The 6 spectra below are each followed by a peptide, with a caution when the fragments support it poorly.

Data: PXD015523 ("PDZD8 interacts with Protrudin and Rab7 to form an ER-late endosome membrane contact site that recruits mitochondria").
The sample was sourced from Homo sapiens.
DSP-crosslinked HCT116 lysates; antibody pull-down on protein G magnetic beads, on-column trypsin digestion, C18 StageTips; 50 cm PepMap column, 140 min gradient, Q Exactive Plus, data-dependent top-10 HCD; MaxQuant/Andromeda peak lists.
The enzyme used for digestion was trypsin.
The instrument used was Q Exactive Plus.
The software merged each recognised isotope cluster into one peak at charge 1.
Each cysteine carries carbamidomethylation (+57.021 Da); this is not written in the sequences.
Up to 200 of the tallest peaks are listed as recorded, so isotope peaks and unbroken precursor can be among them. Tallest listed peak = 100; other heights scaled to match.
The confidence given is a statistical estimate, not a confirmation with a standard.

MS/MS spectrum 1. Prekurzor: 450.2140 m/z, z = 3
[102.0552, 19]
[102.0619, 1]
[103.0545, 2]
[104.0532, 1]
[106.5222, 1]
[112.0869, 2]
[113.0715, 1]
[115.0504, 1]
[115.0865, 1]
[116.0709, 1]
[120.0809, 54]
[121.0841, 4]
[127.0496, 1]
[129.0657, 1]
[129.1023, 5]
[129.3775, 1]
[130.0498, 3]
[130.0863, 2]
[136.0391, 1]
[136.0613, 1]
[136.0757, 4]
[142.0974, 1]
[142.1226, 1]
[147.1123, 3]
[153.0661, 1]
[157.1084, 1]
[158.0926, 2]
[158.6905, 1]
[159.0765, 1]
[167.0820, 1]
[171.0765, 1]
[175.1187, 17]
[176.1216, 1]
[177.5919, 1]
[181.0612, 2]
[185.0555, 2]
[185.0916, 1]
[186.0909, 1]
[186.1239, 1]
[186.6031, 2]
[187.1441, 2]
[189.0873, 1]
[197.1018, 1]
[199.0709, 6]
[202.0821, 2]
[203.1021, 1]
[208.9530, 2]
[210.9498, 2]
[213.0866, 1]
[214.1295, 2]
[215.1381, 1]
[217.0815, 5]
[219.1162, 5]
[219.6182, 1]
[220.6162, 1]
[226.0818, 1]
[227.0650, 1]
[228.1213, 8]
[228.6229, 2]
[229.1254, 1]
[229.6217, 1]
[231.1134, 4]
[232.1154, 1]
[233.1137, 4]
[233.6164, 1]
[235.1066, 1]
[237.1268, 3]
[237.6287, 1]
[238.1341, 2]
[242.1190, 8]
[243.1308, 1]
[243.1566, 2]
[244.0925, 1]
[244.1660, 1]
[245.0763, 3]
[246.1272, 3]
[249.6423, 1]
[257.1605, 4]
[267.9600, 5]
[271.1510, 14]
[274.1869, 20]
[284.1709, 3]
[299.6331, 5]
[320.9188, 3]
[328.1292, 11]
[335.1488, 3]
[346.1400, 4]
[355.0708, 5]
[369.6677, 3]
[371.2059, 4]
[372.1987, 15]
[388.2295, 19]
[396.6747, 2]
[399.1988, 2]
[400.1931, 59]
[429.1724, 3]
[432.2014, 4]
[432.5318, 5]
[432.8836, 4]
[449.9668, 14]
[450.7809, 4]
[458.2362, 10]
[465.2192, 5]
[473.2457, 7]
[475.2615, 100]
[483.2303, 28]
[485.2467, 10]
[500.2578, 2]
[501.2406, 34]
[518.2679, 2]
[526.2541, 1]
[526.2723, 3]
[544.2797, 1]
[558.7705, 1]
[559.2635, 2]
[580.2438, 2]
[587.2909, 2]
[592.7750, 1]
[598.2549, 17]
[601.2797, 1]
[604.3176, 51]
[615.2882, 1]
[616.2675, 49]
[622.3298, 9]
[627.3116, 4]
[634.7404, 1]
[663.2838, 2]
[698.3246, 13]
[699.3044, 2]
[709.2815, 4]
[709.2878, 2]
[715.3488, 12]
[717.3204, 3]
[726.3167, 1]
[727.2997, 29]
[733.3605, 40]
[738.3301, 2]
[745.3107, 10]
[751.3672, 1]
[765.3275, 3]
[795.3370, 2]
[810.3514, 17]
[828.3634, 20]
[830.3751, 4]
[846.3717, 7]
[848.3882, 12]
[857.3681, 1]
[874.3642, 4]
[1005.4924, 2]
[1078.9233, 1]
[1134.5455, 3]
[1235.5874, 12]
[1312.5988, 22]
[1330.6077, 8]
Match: unassigned

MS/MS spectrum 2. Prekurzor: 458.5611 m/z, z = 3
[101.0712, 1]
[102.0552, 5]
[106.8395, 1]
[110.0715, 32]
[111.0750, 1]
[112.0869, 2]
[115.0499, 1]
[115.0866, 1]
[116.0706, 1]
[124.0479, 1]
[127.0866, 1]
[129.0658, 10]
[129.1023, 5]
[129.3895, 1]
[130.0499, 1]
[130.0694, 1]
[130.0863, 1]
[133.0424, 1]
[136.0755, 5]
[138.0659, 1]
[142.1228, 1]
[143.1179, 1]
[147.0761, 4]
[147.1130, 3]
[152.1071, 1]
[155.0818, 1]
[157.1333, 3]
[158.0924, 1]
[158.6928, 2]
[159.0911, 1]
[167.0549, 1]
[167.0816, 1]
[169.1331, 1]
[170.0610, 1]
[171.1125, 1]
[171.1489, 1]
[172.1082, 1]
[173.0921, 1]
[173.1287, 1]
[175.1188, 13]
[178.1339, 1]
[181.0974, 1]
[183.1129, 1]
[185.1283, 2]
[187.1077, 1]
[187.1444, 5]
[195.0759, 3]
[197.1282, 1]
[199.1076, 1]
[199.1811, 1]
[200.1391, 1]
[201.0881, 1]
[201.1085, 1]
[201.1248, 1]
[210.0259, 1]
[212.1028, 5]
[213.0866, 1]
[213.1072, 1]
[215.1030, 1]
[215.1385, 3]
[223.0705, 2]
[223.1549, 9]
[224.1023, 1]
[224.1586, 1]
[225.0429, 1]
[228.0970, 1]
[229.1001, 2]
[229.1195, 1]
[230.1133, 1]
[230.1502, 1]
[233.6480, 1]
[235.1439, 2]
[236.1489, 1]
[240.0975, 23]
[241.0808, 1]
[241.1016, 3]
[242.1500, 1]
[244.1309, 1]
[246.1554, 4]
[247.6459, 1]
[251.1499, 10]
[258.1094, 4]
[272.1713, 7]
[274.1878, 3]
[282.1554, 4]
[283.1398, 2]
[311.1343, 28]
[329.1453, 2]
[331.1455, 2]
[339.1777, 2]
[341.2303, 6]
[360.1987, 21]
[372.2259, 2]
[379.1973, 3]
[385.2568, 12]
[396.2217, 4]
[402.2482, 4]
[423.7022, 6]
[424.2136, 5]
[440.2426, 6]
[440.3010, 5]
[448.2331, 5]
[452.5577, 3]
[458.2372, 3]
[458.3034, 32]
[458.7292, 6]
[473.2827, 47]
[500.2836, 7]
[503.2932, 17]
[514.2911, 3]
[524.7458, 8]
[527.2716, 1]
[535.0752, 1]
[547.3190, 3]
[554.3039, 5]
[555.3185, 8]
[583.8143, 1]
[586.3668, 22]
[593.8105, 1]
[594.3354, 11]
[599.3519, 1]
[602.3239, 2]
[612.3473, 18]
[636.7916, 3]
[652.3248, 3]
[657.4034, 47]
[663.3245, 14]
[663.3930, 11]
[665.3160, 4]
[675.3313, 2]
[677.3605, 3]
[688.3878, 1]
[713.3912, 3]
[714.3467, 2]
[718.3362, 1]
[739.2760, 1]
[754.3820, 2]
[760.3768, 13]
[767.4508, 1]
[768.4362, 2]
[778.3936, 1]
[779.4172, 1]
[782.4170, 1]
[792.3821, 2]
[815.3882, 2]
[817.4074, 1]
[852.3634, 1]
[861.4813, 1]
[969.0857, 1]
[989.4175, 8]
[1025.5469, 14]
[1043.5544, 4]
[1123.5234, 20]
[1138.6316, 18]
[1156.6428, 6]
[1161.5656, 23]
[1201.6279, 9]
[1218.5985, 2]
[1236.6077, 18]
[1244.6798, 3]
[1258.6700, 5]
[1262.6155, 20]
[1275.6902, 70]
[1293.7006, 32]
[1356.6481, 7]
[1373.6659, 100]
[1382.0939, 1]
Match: HLSRS[+79.9663]NVDIPR
Estimated confidence: 0.55
Other contenders: HLS[+79.9663]RSNVDIPR - 0.40
Localization is not certain.
Species: Homo sapiens
Labelled peaks, assuming the first:
H immonium 110.0715
H immonium isotope 111.0750
R-NH3 immonium 112.0869
y1-NH3 158.0924
y1 175.1188
a2 223.1549
a2 isotope 224.1586
b4 2+ 247.6459
b2 251.1499
y2 272.1713
b5-H3PO4 2+ 282.1554
internal-NVD 329.1453
b5 2+ 331.1455
b6-H3PO4 2+ 339.1777
y3 385.2568
parent-H2O 3+ 452.5577
y4 500.2836
y5 599.3519
y6 713.3912
y7-H3PO4 782.4170
b8 989.4175
y9-H3PO4 1025.5469
y9 1123.5234
y10-H3PO4 1138.6316
y10-H2O 1218.5985
y10 1236.6077
parent 1373.6659

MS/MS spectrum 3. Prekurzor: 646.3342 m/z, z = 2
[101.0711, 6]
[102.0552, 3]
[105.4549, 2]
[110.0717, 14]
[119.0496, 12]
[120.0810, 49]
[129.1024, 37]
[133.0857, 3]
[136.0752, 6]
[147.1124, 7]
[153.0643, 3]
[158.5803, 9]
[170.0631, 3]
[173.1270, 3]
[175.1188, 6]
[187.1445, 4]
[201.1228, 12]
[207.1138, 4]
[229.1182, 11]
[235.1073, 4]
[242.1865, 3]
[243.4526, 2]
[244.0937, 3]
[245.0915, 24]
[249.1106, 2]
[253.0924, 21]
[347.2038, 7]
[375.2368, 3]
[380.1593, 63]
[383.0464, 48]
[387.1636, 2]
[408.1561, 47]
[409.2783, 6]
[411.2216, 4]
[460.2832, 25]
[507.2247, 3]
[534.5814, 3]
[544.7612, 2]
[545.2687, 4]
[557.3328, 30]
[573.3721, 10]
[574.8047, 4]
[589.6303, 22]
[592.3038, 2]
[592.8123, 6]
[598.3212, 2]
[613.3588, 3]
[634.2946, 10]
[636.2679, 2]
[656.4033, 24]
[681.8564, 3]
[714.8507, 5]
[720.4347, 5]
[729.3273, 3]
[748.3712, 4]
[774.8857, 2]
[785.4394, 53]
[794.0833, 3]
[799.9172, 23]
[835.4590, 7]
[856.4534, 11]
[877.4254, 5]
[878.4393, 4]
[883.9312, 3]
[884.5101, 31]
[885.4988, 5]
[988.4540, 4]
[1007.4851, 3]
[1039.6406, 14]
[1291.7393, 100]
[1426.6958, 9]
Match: N[-17.0265]FYVEVPELAK
Estimated confidence: 0.75
Labelled peaks:
E immonium 102.0552
F immonium 120.0810
y1-H2O 129.1024
Y immonium 136.0752
y1 147.1124
y2-NH3 201.1228
internal-VE 229.1182
b2 245.0915
a3 380.1593
b3 408.1561
internal-PELA 411.2216
y4 460.2832
b4 507.2247
y5 557.3328
b5 636.2679
y6 656.4033
y7 785.4394
y8 884.5101

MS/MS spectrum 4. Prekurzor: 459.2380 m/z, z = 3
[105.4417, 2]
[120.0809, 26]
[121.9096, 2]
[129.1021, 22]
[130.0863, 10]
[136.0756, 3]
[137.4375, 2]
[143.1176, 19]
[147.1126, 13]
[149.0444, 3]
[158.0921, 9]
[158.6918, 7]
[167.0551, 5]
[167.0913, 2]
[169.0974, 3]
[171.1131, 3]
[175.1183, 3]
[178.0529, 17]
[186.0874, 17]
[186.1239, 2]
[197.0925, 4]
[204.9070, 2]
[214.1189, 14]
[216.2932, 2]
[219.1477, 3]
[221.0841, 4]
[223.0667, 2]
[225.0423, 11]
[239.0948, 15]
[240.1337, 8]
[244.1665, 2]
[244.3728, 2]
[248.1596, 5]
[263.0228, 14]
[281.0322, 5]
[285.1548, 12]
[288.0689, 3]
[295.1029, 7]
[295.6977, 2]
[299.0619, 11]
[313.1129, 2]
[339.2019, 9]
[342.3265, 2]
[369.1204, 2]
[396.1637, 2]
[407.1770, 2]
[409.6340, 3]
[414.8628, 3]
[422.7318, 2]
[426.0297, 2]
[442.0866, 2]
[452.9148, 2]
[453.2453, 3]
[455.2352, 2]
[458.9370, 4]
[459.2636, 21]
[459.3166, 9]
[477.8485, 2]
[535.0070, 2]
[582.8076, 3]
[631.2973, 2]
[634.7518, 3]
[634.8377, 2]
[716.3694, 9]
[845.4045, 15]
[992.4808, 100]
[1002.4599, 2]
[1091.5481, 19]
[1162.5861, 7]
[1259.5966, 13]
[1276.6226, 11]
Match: VNAVFEW[+31.9898]HITK
Estimated confidence: 0.85
Error: -0.7 ppm
Species: Homo sapiens
Order not fixed by the main ion series: W7-I9
Labelled peaks:
F immonium 120.0809
y1-H2O 129.1021
y1-NH3 130.0863
internal-AV-CO 143.1176
y1 147.1126
internal-NA-CO 158.0921
internal-AV 171.1131
internal-NA 186.0874
a2 186.1239
b2-NH3 197.0925
b2 214.1189
y2 248.1596
b3 285.1548
y5 716.3694
y6 845.4045
y7 992.4808
y8 1091.5481
y9 1162.5861
y10-NH3 1259.5966
y10 1276.6226

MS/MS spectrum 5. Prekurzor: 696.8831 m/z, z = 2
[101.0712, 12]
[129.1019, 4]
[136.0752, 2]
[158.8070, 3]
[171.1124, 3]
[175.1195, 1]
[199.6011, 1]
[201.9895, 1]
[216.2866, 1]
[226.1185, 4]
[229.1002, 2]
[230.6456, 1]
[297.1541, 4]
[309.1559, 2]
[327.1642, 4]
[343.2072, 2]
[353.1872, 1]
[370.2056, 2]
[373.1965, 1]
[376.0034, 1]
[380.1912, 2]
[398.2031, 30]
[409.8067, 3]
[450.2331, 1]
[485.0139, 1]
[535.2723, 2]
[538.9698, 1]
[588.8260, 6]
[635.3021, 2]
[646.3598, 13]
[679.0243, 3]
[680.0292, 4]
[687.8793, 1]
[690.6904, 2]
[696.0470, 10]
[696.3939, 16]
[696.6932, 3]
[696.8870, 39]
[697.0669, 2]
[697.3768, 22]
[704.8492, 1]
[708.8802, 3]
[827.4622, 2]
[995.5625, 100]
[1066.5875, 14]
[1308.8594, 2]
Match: TPQAPASANLVGPR[+14.0157]
Estimated confidence: 0.30
Labelled peaks:
Q immonium 101.0712
a2 171.1124
internal-PQ 226.1185
internal-PQA 297.1541
b3-H2O 309.1559
b3 327.1642
y3 343.2072
a4 370.2056
b4-H2O 380.1912
b4 398.2031
y12-H2O 2+ 588.8260
b7-H2O 635.3021
y13 2+ 646.3598
parent-H2O 2+ 687.8793
y8 827.4622
y10 995.5625
y11 1066.5875

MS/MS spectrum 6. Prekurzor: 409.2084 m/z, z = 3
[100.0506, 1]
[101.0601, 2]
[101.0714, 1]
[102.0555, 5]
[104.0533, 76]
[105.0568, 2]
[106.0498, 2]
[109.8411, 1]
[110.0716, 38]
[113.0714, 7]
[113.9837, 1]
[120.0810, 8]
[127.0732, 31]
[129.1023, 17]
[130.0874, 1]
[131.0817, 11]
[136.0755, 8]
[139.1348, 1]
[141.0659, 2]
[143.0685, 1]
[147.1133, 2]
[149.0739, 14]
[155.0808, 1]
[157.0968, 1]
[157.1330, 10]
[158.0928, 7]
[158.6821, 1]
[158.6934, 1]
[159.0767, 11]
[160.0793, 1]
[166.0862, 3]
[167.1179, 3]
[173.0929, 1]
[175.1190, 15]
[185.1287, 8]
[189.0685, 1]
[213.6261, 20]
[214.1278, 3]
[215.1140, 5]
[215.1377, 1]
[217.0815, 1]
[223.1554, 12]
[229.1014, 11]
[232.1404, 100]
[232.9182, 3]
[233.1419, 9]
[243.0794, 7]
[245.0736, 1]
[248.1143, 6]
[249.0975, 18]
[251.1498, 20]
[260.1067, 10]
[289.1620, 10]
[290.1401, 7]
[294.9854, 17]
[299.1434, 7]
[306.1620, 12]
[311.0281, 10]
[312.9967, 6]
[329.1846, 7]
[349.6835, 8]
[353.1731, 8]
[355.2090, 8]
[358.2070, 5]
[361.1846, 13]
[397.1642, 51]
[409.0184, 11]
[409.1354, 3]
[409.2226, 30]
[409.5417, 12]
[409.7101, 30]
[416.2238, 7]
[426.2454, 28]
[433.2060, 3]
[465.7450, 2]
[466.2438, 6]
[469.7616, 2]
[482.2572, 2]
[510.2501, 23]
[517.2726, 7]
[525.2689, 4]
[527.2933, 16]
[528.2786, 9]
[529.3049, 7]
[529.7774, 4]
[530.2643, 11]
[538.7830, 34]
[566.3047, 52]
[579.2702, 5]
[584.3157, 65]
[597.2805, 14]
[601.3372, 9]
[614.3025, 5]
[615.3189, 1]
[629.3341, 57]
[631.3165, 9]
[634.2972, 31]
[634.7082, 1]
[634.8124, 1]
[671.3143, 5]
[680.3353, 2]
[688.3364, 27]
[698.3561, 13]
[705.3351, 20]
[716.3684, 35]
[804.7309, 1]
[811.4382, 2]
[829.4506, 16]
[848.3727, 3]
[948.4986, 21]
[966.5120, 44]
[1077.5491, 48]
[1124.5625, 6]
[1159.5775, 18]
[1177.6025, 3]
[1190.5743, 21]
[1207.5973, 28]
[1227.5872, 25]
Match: MQHLSEGT[-18.0106]KGR
Estimated confidence: 0.70
Other contenders: MQHLSE[-18.0106]GTKGR - 0.15
Localization is not certain.
Species: Homo sapiens
Labelled peaks, assuming the first:
Q immonium 101.0714
E immonium 102.0555
M immonium 104.0533
M immonium isotope 105.0568
H immonium 110.0716
internal-GT[-18.0106]-CO 113.0714
internal-GT[-18.0106] 141.0659
y1-NH3 158.0928
y1 175.1190
y4-NH3 2+ 213.6261
y2-H2O 214.1278
y2-NH3 215.1140
internal-SE 217.0815
internal-HL-CO 223.1554
y2 232.1404
y2 isotope 233.1419
b2-NH3 243.0794
internal-HL 251.1498
b2 260.1067
b5-H2O 2+ 290.1401
b5 2+ 299.1434
y6-H2O 2+ 306.1620
y7-H2O 2+ 349.6835
b3 397.1642
y4-NH3 426.2454
internal-QHLS 466.2438
a4 482.2572
b4 510.2501
y10-H2O 2+ 538.7830
b5-H2O 579.2702
b5 597.2805
y6 629.3341
y7-H2O 698.3561
y7 716.3684
y8-H2O 811.4382
y8 829.4506
b8-H2O 848.3727
y9-H2O 948.4986
y9 966.5120
y10-NH3 1077.5491